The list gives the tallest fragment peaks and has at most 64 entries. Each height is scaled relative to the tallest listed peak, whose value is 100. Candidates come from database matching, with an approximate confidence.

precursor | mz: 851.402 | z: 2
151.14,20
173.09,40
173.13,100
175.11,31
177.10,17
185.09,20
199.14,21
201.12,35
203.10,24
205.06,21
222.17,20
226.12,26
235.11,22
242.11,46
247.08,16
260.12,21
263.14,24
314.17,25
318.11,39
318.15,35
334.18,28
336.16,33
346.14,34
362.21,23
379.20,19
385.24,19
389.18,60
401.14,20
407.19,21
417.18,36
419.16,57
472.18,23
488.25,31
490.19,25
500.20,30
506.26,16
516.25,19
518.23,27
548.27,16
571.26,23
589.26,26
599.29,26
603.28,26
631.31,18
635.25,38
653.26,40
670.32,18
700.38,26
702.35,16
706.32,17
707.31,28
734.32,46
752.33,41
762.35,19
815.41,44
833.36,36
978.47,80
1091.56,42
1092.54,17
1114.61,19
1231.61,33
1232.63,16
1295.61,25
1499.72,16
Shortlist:
1. TTGFGM[Oxidation]IYDSLDYAK[Label:2H(4)] 99%
Modifications: oxidation on M6 and a SILAC label on K15; Explained intensity: 31%; Bonds covered: 10 of 14; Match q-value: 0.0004; Protein match: Small ribosomal subunit protein eS24 (RPS24, P62847); Location: 69-83; Organism: Homo sapiens; Measured neutral mass: 1700.789 Da
Annotated peaks:
y8: 978.47
b4-H2O: 389.18
b3-H2O: 242.11
y7: 815.41
y9: 1091.56
y11-CH4SO: 1231.61
a2: 175.11
y6: 700.38
y11: 1295.61
b2: 203.10
b3: 260.12
b4: 407.19
b2-H2O: 185.09
y2: 222.17
y1: 151.14
y3: 385.24
a4: 379.20
b7-H2O: 706.32
y13: 1499.72

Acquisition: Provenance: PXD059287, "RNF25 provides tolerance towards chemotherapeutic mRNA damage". The sample is from Homo sapiens. Proteolysis was carried out with trypsin. Fragmentation was carried out by HCD, with Q Exactive Plus as the instrument.